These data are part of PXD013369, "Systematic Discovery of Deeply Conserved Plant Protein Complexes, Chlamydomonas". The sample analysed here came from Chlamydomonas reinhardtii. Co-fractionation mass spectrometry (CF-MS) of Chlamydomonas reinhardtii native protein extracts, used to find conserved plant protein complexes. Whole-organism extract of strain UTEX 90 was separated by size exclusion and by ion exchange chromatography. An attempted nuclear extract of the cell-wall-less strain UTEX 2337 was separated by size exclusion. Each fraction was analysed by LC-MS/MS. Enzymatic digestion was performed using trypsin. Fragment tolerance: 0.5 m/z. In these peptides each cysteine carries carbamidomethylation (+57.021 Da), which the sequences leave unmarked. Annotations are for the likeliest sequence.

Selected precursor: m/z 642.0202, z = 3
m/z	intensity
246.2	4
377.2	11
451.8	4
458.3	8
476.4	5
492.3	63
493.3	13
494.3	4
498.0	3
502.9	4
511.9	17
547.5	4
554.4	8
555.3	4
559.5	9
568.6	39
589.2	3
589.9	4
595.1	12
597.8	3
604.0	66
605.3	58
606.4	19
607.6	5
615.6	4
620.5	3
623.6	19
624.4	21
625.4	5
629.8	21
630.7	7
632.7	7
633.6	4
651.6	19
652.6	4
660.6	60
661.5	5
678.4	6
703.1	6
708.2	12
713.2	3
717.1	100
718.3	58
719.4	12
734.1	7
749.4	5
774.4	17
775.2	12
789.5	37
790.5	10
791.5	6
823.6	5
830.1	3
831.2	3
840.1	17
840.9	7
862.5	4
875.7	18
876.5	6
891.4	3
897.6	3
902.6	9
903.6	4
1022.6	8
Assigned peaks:
y2+ +AR	246.2
y3+ +M	377.2
y4+ +D	492.3
y5+ +L	605.3
y7+ +AL	789.5
y8+ +L	902.6
y8++	451.8
y14++	734.1
b4+	458.3
b9++	476.4
b10+ +A	1022.6
b10++	511.9
b11++ +L	568.6
b12++ +A	604.0
b13++ +L	660.6
b14++ +L	717.1
b15++ +D	774.4
b16++ +M	840.1
b17++ +A	875.7
b11-H2O++	559.5
b12-H2O++	595.1
b14-H2O++	708.2
a6+	624.4
y4+ isotope	493.3
y5+ isotope	606.4
y8+ isotope	903.6
Sequence: TDKLPPLGEALALLDMAR
Estimated confidence: 0.99
Close rivals: none
Modified residues: none
Elemental formula: C85H146N22O26S
Monoisotopic mass: 1923.0499 Da
Precursor error: -5.8 ppm
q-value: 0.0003
Species: Chlamydomonas reinhardtii
Neutral mass: 1923.039 Da
Order not shown by the fragments: T1-L4, P5-E9